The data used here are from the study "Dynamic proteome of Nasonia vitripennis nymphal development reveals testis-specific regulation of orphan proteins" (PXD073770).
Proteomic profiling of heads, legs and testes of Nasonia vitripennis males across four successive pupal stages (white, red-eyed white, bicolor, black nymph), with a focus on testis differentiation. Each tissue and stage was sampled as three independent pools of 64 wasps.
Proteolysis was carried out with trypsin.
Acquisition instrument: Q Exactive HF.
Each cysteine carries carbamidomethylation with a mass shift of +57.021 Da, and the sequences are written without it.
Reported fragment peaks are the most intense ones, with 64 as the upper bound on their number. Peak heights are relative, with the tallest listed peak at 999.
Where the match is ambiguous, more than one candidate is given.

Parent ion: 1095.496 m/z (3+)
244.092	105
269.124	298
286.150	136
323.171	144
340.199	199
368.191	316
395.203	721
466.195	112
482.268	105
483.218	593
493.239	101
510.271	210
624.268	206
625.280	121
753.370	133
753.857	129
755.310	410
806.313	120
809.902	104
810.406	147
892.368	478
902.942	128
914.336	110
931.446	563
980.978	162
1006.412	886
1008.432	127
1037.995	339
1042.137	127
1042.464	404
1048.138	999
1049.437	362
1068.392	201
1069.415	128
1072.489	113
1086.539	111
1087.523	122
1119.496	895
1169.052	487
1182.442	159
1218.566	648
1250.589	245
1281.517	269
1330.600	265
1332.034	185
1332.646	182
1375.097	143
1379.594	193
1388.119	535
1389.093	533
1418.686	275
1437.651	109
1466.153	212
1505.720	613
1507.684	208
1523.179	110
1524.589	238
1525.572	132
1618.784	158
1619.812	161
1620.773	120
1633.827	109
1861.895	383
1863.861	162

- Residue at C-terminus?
  Arginine, symbol R.

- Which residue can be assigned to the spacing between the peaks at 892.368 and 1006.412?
  The distance between the peaks is 114.044, which fits the residue mass of asparagine (N), 114.043.

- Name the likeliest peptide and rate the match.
  AAPNGVDCYFDNVGGEISSLVINHMNDYGR, 0.99

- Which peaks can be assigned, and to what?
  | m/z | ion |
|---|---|
| 395.203 | y3 |
| 624.268 | y5 |
| 755.310 | y6 |
| 892.368 | y7 |
| 1006.412 | y8 |
| 1119.496 | y9 |
| 1218.566 | y10 |
| 1418.686 | y12 |
| 1505.720 | y13 |
| 753.370 | y13²⁺ |
| 1618.784 | y14 |
| 809.902 | y14²⁺ |
| 902.942 | y16²⁺ |
| 1861.895 | y17 |
| 931.446 | y17²⁺ |
| 980.978 | y18²⁺ |
| 1037.995 | y19²⁺ |
| 1169.052 | y21²⁺ |
| 1250.589 | y22²⁺ |
| 1330.600 | y23²⁺ |
| 1437.651 | y25²⁺ |
| 1466.153 | y26²⁺ |
| 1523.179 | y27²⁺ |
| 1048.138 | y28³⁺ |
| 510.271 | b6 |
| 1388.119 | b26²⁺ |
| 493.239 | b6-NH3 |
| 1379.594 | b26-NH3²⁺ |
| 482.268 | a6 |
| 244.092 | int(GGE) |
| 269.124 | int(PNG) |
| 368.191 | int(PNGV) |
| 483.218 | int(PNGVD) |
| 810.406 | y14²⁺ 13C |